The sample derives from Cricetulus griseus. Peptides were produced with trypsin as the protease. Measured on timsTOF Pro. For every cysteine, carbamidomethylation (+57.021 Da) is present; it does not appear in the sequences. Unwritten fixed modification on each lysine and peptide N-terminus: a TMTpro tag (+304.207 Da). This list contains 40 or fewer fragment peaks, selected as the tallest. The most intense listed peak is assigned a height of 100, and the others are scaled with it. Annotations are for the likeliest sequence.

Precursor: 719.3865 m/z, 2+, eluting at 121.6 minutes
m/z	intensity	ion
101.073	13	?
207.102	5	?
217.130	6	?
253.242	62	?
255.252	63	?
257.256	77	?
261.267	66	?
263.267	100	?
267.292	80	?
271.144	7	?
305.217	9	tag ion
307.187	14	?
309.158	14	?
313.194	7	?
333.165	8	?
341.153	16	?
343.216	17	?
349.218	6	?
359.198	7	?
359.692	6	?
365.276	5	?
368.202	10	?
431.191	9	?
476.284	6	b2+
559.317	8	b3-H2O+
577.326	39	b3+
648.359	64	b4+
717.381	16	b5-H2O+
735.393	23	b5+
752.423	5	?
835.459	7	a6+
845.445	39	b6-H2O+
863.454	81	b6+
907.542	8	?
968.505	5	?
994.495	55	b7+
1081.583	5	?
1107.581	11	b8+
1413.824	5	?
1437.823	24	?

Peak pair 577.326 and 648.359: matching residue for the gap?
Gap 71.033: alanine (A), residue mass 71.037.

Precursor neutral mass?
That works out to 1436.758 Da: (m/z − 1.00728) × 2.

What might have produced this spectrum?
GNTASQMIQAL - near certain, 99%

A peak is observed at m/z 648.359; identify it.
The signal at m/z 648.359 corresponds to b4+, namely the first 4 residues (GNTA), charge 1+.

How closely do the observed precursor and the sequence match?
Referenced to the computed m/z of 719.3882, the error is -2.3 ppm.

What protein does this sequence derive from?
Serpin B6 (LOC100760352, A0A8C2M7B0), residues 68 to 78; it is shared, with other genes numbering 1.

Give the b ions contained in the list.
b2, b3, b4, b5, b6, b7 and b8.